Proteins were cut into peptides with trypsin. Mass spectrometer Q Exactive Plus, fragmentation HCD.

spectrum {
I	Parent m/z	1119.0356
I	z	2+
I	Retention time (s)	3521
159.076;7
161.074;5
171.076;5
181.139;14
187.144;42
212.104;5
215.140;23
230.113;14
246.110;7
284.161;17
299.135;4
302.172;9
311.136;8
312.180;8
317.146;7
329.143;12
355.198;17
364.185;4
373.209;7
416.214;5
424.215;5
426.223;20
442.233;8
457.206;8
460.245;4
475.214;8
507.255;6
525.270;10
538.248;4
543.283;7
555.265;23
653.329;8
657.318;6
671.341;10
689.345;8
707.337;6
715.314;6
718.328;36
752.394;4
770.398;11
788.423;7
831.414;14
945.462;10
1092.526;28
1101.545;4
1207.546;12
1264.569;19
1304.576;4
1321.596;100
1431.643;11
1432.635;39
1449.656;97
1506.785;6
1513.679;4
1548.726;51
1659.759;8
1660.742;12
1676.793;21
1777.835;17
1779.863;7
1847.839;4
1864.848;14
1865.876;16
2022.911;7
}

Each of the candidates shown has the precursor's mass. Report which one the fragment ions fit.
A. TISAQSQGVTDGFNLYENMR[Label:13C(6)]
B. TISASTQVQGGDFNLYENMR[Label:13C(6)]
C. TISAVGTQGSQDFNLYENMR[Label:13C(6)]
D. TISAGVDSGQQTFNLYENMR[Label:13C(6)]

Option B.

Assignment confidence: very strong
Identified fragments:
| m/z | ion |
|---|---|
| 159.076 | internal-SA |
| 181.139 | y1 |
| 187.144 | a2 |
| 212.104 | internal-TQ-H2O |
| 215.140 | b2 |
| 230.113 | internal-TQ |
| 246.110 | internal-SAS |
| 284.161 | b3-H2O |
| 299.135 | internal-STQ-H2O |
| 302.172 | b3 |
| 312.180 | y2 |
| 317.146 | internal-STQ |
| 355.198 | b4-H2O |
| 373.209 | b4 |
| 416.214 | internal-STQV |
| 426.223 | y3 |
| 442.233 | b5-H2O |
| 460.245 | b5 |
| 543.283 | b6-H2O |
| 555.265 | y4 |
| 671.341 | b7-H2O |
| 689.345 | b7 |
| 718.328 | y5 |
| 770.398 | b8-H2O |
| 788.423 | b8 |
| 831.414 | y6 |
| 945.462 | y7 |
| 1092.526 | y8 |
| 1207.546 | y9 |
| 1264.569 | y10 |
| 1304.576 | y11-NH3 |
| 1321.596 | y11 |
| 1431.643 | y12-H2O |
| 1432.635 | y12-NH3 |
| 1449.656 | y12 |
| 1548.726 | y13 |
| 1659.759 | y14-NH3 |
| 1676.793 | y14 |
| 1777.835 | y15 |
| 1847.839 | y16-NH3 |
| 1864.848 | y16 |
| 2022.911 | y18 |